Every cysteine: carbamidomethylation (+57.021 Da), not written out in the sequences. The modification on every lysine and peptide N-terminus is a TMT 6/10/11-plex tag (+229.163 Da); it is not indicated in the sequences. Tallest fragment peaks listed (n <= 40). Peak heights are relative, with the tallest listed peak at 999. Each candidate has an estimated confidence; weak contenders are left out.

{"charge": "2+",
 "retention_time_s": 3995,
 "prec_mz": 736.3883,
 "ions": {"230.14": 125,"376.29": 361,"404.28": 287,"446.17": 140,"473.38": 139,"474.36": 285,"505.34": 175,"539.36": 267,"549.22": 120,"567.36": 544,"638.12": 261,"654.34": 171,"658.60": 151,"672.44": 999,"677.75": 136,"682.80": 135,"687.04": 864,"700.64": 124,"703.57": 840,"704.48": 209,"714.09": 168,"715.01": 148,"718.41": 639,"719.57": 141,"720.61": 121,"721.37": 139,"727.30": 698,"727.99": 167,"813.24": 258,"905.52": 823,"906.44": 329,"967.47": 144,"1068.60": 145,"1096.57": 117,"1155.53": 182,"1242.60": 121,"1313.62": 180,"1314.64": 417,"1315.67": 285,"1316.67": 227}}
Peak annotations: 505.34 -> y2, 721.37 -> y4, 905.52 -> y6, 1068.60 -> y7, 1155.53 -> y8, 404.28 -> b2, 567.36 -> b3, 967.47 -> b7, 1096.57 -> b8, 549.22 -> b3-H2O, 539.36 -> a3, 376.29 -> y1 or a2, 727.30 -> prec-H2O++, 906.44 -> y6 M+1
Call: SSYPSSEEK [confident, 99%]
Monoisotopic mass: 1470.7608 Da
Cleavages seen: 6 of 8
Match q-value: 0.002
Protein match: FYVE, RhoGEF and PH domain-containing protein 6 (FGD6, Q6ZV73)
Taxon: Homo sapiens
Measured neutral mass: 1470.762 Da
Order not fixed by the main ion series: P4-S5, S6-E7

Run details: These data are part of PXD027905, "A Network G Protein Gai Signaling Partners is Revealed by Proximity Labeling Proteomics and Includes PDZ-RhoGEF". organism=Homo sapiens. The peptides come from proteins digested with trypsin. MS instrument: Orbitrap Fusion | fragmentation: CID. MS2 resolution: low (0.5 m/z tolerance).